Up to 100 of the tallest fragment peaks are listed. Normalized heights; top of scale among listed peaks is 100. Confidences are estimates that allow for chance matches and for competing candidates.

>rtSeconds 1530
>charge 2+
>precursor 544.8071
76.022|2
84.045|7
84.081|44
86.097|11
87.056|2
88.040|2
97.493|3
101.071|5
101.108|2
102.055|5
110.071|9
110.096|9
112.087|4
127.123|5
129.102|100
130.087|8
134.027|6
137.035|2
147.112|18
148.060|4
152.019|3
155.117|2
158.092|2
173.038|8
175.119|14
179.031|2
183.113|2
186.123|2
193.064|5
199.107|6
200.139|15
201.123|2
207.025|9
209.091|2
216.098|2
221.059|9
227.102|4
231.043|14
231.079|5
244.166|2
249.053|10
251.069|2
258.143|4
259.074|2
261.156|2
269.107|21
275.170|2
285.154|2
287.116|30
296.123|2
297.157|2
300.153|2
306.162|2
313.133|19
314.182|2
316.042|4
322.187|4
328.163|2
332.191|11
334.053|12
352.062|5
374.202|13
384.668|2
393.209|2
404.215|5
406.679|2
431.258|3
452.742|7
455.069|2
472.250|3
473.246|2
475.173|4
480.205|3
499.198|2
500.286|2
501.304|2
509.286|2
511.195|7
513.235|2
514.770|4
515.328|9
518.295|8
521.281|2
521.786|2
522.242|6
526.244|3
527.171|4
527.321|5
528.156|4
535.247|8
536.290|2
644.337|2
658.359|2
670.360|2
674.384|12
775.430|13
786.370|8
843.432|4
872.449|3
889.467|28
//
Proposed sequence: AKNTGVSVGQK [99%]
Elemental formula: C45H81N15O16
Precursor error: +1.0 ppm
Explained intensity: 43%
Neutral mass: 1087.600 Da
Stretches of unproven order: none
Marked peaks: [(84.045, "imm. Q-NH3"), (84.081, "imm. K-NH3"), (87.056, "imm. N"), (101.071, "imm. Q"), (101.108, "imm. K"), (129.102, "y1-H2O+"), (130.087, "y1-NH3+"), (147.112, "y1+"), (183.113, "b2-NH3+"), (200.139, "b2+"), (258.143, "y2-NH3+"), (275.170, "y2+"), (285.154, "VGQ internal"), (297.157, "b3-NH3+"), (314.182, "b3+"), (332.191, "y3+"), (431.258, "y4+"), (472.250, "b5+"), (500.286, "y5-H2O+"), (509.286, "y10++"), (518.295, "y5+"), (536.290, "precursor-NH3++"), (674.384, "y7+"), (775.430, "y8+"), (872.449, "y9-NH3+"), (889.467, "y9+")]

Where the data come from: Species listed for the study: Macaca mulatta and Rattus norvegicus. Sample details: material: dorsolateral prefrontal cortex; time: 25.3 years of age; age group: aged; extract: heat-stable fraction, total lysate (unenriched). Peptides were produced with trypsin as the protease. Which instrument? Q Exactive.